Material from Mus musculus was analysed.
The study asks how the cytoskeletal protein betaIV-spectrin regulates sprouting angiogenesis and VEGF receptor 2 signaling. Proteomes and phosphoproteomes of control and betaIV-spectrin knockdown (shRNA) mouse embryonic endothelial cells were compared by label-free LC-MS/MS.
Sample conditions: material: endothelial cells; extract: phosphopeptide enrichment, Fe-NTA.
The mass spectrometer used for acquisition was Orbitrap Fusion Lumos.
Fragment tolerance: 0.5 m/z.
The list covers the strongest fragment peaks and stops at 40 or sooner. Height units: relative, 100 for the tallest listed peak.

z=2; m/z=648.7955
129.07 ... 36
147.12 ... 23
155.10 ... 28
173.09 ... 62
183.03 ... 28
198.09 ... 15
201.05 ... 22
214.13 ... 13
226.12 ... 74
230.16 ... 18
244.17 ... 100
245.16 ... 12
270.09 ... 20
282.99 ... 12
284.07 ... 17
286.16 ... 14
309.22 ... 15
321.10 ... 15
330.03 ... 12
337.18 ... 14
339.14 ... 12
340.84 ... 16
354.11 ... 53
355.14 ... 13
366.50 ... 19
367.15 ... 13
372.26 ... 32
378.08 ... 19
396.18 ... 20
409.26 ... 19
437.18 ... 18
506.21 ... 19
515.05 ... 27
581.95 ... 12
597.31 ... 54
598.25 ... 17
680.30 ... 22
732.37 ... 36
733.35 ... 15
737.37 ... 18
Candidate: EASSGST[Phospho]PQKPK (0.65); else EAS[Phospho]SGSTPQKPK (0.15); else EASS[Phospho]GSTPQKPK (0.10); else EASSGS[Phospho]TPQKPK (0.05)
Protein match: Treacle protein (Tcof1, O08784); Residues: 1108-1119
Peak labels for the leading candidate:
129.07 ... 36 y(1)-H2O
147.12 ... 23 y(1)
155.10 ... 28 ?
173.09 ... 62 a(2)
183.03 ... 28 b(2)-H2O
198.09 ... 15 ?
201.05 ... 22 b(2)
214.13 ... 13 ?
226.12 ... 74 y(2)-H2O
230.16 ... 18 ?
244.17 ... 100 y(2)
245.16 ... 12 ?
270.09 ... 20 b(3)-H2O
282.99 ... 12 ?
284.07 ... 17 ?
286.16 ... 14 ?
309.22 ... 15 ?
321.10 ... 15 ?
330.03 ... 12 ?
337.18 ... 14 ?
339.14 ... 12 ?
340.84 ... 16 y(6)-H3PO4 2+
354.11 ... 53 ?
355.14 ... 13 ?
366.50 ... 19 ?
367.15 ... 13 ?
372.26 ... 32 y(3)
378.08 ... 19 ?
396.18 ... 20 ?
409.26 ... 19 ?
437.18 ... 18 ?
506.21 ... 19 ?
515.05 ... 27 ?
581.95 ... 12 ?
597.31 ... 54 y(5)
598.25 ... 17 y(5) isotope
680.30 ... 22 ?
732.37 ... 36 ?
733.35 ... 15 ?
737.37 ... 18 ?